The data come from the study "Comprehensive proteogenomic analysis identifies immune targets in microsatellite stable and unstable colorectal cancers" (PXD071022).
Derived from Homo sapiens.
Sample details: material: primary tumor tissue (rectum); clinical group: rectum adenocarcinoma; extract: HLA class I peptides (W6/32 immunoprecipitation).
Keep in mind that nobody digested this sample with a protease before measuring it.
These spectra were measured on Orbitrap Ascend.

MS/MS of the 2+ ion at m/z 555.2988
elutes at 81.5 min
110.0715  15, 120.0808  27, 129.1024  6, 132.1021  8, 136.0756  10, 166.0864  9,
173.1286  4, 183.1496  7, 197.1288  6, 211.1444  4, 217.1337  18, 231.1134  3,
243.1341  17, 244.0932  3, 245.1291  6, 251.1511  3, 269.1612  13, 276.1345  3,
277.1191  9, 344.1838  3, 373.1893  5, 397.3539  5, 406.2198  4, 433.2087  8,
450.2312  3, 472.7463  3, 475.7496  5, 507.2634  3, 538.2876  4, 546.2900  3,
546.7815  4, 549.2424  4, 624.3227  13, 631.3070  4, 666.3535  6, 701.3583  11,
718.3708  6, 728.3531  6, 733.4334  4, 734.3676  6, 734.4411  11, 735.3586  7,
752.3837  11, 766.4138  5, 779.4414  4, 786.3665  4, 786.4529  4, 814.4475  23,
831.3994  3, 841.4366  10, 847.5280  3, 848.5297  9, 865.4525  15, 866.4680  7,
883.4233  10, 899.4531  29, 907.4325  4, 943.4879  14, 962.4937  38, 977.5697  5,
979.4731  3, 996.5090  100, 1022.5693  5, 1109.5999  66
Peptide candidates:
1. LPFQFAHHL: 0.99
Modified residues: none | Chemical formula: C55H76N14O11 | Intensity explained: 41% | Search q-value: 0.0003 | Neutral mass: 1108.583 Da | Order not fixed by the main ion series: F5-A6
Peak identities: 110.0715 is H immonium; 120.0808 is F immonium; 132.1021 is y1+; 183.1496 is a2+; 211.1444 is b2+; 251.1511 is y2-H2O+; 269.1612 is y2+; 373.1893 is internal PFQ; 406.2198 is y3+; 450.2312 is y7++; 546.2900 is precursor-H2O++; 546.7815 is precursor-NH3++; 624.3227 is y5+; 728.3531 is internal PFQFAH; 735.3586 is y6-NH3+; 752.3837 is y6+; 841.4366 is b7+; 899.4531 is y7+; 979.4731 is y8-NH3+; 996.5090 is y8+